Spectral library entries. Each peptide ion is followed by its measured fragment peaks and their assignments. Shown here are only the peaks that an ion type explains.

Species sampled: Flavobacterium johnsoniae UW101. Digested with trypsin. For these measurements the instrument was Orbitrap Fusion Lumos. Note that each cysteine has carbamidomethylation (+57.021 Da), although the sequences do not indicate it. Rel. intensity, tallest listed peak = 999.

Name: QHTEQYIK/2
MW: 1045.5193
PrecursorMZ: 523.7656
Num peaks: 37
101.070 83 a1
110.071 205 immonium H
129.102 569 y1-H2O
130.086 556 y1-NH3
136.075 621 immonium Y
147.112 999 y1
248.113 285 b2-H2O
249.098 964 b2-NH3
258.109 80 int EQ
260.196 331 y2
266.124 155 b2
292.129 90 int QY
303.634 142 b5-H2O++
350.146 234 b3-NH3
359.156 145 int TEQ
405.211 61 int QYI
423.260 143 y3
450.733 92 y7-H2O++
459.736 169 y7++
478.202 104 b4-H2O
479.188 87 b4-NH3
496.214 81 b4
514.761 829 precursor-H2O++
515.258 848 precursor-H2O++ M+1
534.289 81 y4-NH3
551.317 208 y4
606.262 499 b5-H2O
607.249 659 b5-NH3
624.273 82 b5
662.350 72 y5-H2O
680.360 278 y5
763.396 74 y6-H2O
769.325 638 b6-H2O
770.314 542 b6-NH3
781.407 867 y6
787.335 148 b6
882.409 219 b7-H2O
Confidence: 99%

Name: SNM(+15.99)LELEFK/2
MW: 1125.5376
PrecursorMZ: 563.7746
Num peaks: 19
120.080 203 immonium F
129.102 467 y1-H2O
130.086 242 y1-NH3
147.112 466 y1
185.055 193 b2-NH3
202.081 443 b2
243.133 176 int LE
262.085 118 int NM(+15.99)
294.181 999 y2
332.090 158 b3-NH3
349.117 304 b3
423.223 206 y3
531.775 117 precursor-CH4SO++
536.307 238 y4
647.335 141 y5-H2O
665.350 711 y5
778.433 758 y6
861.472 269 y7-CH4SO
925.468 360 y7
Confidence: 99%

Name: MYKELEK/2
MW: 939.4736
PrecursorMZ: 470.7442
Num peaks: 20
102.055 41 immonium E
104.052 785 immonium M
129.102 999 y1-H2O
130.086 350 y1-NH3
136.076 571 immonium Y
147.113 420 y1
258.145 202 y2-H2O
267.116 996 a2
276.155 111 y2
292.165 92 int YK
371.229 70 y3-H2O
389.240 249 y3
405.224 202 y6++
421.208 101 int YKE
500.272 345 y4-H2O
518.283 403 y4
552.248 129 b4
628.368 96 y5-H2O
646.377 839 y5
809.441 792 y6
Confidence: 99%

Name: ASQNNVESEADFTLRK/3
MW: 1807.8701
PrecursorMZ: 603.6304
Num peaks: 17
147.113 232 y1
159.077 233 b2
217.082 177 int ES
229.093 332 int NN
332.711 316 y5++
390.224 221 y6++
425.744 288 y7++
515.220 205 b5
517.348 234 y4
589.298 265 y10-H2O++
598.303 418 y10++
664.416 999 y5
779.442 946 y6
850.480 736 y7
979.527 364 y8
1066.556 744 y9
1195.596 832 y10
Confidence: 99%

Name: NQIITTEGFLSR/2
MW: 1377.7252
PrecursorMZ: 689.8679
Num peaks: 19
120.080 60 immonium F
158.092 24 y1-NH3
173.128 45 int LS-CO
175.118 85 y1
201.122 36 int LS
215.113 53 a2
225.097 25 b2-H2O
226.081 292 b2-NH3
242.150 28 int QI
243.108 834 b2
339.165 90 b3-NH3
356.192 412 b3
579.322 167 y5
708.366 94 y6
809.411 196 y7
910.458 943 y8
1005.527 51 y9-H2O
1023.542 999 y9
1136.624 567 y10
Confidence: 99%